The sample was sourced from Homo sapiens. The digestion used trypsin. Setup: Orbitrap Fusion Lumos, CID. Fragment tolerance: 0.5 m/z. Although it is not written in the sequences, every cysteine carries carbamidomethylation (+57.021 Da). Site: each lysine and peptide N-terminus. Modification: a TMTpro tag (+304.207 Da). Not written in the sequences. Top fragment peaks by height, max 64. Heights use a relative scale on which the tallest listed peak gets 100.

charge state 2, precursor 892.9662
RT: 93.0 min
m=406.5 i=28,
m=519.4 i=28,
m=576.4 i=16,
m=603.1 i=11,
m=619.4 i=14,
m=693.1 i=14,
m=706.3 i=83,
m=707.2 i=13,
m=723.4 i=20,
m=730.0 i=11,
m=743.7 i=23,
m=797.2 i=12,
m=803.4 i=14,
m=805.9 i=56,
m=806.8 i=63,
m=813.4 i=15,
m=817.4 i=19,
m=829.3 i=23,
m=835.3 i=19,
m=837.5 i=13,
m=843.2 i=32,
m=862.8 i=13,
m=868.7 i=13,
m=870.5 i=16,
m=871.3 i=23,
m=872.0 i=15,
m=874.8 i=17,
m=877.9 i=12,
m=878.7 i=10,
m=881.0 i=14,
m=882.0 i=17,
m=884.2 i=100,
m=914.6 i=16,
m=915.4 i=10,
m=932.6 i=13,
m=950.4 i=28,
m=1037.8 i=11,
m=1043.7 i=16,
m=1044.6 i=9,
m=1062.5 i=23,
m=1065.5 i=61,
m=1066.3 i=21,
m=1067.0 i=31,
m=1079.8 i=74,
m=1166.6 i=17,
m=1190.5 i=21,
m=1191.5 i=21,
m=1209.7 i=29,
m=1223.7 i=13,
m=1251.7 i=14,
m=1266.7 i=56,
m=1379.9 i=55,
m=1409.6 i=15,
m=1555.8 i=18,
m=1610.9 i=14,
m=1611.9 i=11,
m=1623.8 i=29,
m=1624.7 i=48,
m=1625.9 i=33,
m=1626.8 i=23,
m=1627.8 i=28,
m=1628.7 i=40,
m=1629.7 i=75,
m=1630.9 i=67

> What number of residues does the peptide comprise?
Residue count: 14.

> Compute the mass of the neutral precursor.
1783.918 Da, from (m/z − 1.00728) × 2.

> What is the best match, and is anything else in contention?
TLGFNLESGWGSGR
Certainty: 0.99

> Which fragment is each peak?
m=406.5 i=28 [b1+],
m=519.4 i=28 [b2+],
m=576.4 i=16 [b3+],
m=603.1 i=11 [unassigned],
m=619.4 i=14 [y6+],
m=693.1 i=14 [unassigned],
m=706.3 i=83 [y7+],
m=707.2 i=13 [y7+ 13C],
m=723.4 i=20 [b4+],
m=730.0 i=11 [unassigned],
m=743.7 i=23 [unassigned],
m=797.2 i=12 [unassigned],
m=803.4 i=14 [unassigned],
m=805.9 i=56 [unassigned],
m=806.8 i=63 [unassigned],
m=813.4 i=15 [unassigned],
m=817.4 i=19 [unassigned],
m=829.3 i=23 [unassigned],
m=835.3 i=19 [unassigned],
m=837.5 i=13 [b5+],
m=843.2 i=32 [unassigned],
m=862.8 i=13 [unassigned],
m=868.7 i=13 [unassigned],
m=870.5 i=16 [unassigned],
m=871.3 i=23 [unassigned],
m=872.0 i=15 [unassigned],
m=874.8 i=17 [unassigned],
m=877.9 i=12 [unassigned],
m=878.7 i=10 [unassigned],
m=881.0 i=14 [unassigned],
m=882.0 i=17 [unassigned],
m=884.2 i=100 [precursor-H2O++],
m=914.6 i=16 [unassigned],
m=915.4 i=10 [unassigned],
m=932.6 i=13 [unassigned],
m=950.4 i=28 [unassigned],
m=1037.8 i=11 [unassigned],
m=1043.7 i=16 [unassigned],
m=1044.6 i=9 [unassigned],
m=1062.5 i=23 [y10+],
m=1065.5 i=61 [unassigned],
m=1066.3 i=21 [unassigned],
m=1067.0 i=31 [unassigned],
m=1079.8 i=74 [b7+],
m=1166.6 i=17 [unassigned],
m=1190.5 i=21 [unassigned],
m=1191.5 i=21 [unassigned],
m=1209.7 i=29 [y11+],
m=1223.7 i=13 [b9+],
m=1251.7 i=14 [unassigned],
m=1266.7 i=56 [y12+],
m=1379.9 i=55 [y13+],
m=1409.6 i=15 [unassigned],
m=1555.8 i=18 [unassigned],
m=1610.9 i=14 [b13+],
m=1611.9 i=11 [b13+ 13C],
m=1623.8 i=29 [unassigned],
m=1624.7 i=48 [unassigned],
m=1625.9 i=33 [unassigned],
m=1626.8 i=23 [unassigned],
m=1627.8 i=28 [unassigned],
m=1628.7 i=40 [unassigned],
m=1629.7 i=75 [unassigned],
m=1630.9 i=67 [unassigned]

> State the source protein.
Helicase-like transcription factor (HLTF, Q14527), residues 177 to 190.

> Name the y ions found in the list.
y6, y7, y10, y11, y12 and y13.

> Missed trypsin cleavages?
The peptide contains none.